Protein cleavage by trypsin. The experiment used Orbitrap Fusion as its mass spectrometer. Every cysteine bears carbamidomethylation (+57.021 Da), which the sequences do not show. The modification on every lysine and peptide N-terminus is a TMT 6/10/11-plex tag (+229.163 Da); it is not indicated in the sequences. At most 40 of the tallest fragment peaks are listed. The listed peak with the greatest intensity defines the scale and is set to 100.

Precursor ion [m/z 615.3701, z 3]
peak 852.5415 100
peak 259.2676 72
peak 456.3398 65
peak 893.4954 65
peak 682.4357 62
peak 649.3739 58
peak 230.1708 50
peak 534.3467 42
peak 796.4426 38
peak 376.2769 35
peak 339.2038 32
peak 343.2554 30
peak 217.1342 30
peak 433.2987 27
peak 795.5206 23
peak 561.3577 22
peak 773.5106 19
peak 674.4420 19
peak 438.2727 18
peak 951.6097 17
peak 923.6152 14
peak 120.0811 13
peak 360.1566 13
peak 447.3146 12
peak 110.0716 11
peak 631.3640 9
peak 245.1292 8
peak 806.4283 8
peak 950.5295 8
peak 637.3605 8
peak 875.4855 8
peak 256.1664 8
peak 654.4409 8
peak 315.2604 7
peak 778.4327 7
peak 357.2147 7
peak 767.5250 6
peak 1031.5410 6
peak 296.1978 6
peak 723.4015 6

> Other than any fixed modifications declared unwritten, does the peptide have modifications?
Negative.

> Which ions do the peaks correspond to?
120.0811 imm F
217.1342 internal PF-CO
230.1708 intact tag
245.1292 internal PF
315.2604 a1
343.2554 b1
360.1566 internal PFD
376.2769 y1
433.2987 y2
456.3398 b2
534.3467 y3
631.3640 y4-H2O
637.3605 y10-H2O²⁺
649.3739 y4
654.4409 a4
682.4357 b4
767.5250 a5
778.4327 y5-H2O
795.5206 b5
796.4426 y5
852.5415 b6
875.4855 y6-H2O
893.4954 y6
923.6152 a7
951.6097 b7

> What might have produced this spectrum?
- LLPELGVPFDTGK [99%]

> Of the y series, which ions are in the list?
y1, y2, y3, y4, y5 and y6.

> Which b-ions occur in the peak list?
b1, b2, b4, b5, b6 and b7.

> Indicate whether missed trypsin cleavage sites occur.
Count: 0.